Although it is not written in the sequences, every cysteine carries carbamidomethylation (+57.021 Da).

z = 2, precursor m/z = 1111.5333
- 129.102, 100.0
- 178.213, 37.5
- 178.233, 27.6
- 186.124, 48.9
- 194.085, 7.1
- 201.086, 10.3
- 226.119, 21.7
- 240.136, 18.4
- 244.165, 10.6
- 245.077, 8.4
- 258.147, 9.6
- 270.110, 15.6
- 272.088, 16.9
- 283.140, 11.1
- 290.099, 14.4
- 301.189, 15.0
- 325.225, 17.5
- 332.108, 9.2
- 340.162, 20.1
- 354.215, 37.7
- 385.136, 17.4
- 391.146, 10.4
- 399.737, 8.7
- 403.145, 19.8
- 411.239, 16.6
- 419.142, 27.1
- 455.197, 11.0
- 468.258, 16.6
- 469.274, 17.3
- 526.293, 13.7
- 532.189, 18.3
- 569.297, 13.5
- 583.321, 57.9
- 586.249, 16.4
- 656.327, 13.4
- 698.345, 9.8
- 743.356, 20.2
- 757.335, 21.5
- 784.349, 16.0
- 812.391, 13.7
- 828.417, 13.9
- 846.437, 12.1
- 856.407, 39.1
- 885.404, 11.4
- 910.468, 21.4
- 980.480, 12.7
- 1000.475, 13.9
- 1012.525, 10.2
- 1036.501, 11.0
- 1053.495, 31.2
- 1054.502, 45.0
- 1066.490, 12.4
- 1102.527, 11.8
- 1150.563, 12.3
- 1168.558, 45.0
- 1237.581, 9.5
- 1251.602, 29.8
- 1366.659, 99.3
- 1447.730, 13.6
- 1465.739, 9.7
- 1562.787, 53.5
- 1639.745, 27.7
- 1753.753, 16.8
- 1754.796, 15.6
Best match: (ac)-ASSDEKPVPTPASTGGDGGPAGKP 0.99
Monoisotopic mass: 2221.0499 Da
Error: +1.0 ppm
Explained intensity: 68%
Bond coverage: 15 of 23
Species: Hordeum vulgare
Measured neutral mass: 2221.052 Da
Fragment ions: y(2) 244.165 | y(3) 301.189 | y(5) 469.274 | y(6) 526.293 | y(7) 583.321 | y(8) 698.345 | y(10) 812.391 | y(12) 1000.475 | y(14) 1168.558 | y(16) 1366.659 | y(17) 1465.739 | y(18) 1562.787 | y(20)^2+ 910.468 | b(2) 201.086 | b(4) 403.145 | b(5) 532.189 | b(7) 757.335 | b(8) 856.407 | b(10) 1054.502 | b(17) 1639.745 | y(4)-H2O 354.215 | y(13)-H2O 1053.495 | y(14)-H2O 1150.563 | y(15)-H2O 1251.602 | y(17)-H2O 1447.730 | b(3)-H2O 270.110 | b(4)-H2O 385.136 | b(10)-H2O 1036.501 | p-H2O^2+ 1102.527 | int. GK 186.124 | int. GPA 226.119 | int. EK-H2O 240.136 | int. DE 245.077 | int. EK 258.147 | int. SSD-H2O 272.088 | int. GGPA 283.140 | int. SSD 290.099 | int. KPV 325.225 | int. SDE 332.108 | int. SSDE 419.142

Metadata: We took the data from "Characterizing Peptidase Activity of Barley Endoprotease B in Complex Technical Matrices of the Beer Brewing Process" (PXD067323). Species in the dataset: Hordeum vulgare subsp. vulgare and Komagataella phaffii. Take into account that no protease digestion was applied to these peptides. Spectra were acquired by HCD fragmentation; the instrument was Orbitrap Fusion Lumos.